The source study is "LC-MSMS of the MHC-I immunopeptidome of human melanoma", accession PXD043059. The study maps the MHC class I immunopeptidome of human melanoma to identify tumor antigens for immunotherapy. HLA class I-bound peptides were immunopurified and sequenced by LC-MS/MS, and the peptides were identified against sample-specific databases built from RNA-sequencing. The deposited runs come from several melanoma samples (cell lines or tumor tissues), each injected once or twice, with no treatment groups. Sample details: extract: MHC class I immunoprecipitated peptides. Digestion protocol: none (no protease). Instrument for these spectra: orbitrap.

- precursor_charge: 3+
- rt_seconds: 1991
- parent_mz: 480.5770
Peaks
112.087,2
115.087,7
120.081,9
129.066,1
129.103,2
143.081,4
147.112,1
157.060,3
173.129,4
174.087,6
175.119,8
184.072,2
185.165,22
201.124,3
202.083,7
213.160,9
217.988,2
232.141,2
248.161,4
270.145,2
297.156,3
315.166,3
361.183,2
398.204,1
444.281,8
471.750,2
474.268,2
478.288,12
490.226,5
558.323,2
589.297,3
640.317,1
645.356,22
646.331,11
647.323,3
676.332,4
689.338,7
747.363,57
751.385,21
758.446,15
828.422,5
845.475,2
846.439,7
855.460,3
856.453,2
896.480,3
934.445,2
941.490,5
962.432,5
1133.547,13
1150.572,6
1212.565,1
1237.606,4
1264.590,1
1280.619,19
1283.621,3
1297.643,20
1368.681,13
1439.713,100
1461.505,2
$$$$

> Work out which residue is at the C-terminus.
It is arginine (R).

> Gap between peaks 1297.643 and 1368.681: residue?
The peaks are 71.038 apart, matching alanine (A) with residue mass 71.037.

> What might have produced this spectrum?
AAFGARDSGEFRR, 99%

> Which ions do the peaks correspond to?
112.087,imm(R-NH3)
115.087,a2
120.081,imm(F)
143.081,b2
175.119,y1
478.288,y3
640.317,y11-H2O²⁺
647.323,y5-NH3
676.332,y12-NH3²⁺
689.338,b7
751.385,y6
934.445,a10
962.432,b10
1133.547,y10-NH3
1150.572,y10
1280.619,y11-NH3
1297.643,y11
1368.681,y12
1439.713,prec
Further peaks fit a co-eluting peptide: NSISNPVTK (2+, m/z 480.26): y1 147.112, b2 202.083, y2 248.161, b3 315.166, y4 444.281, y5 558.323, y6 645.356, y7 758.446, y8 845.475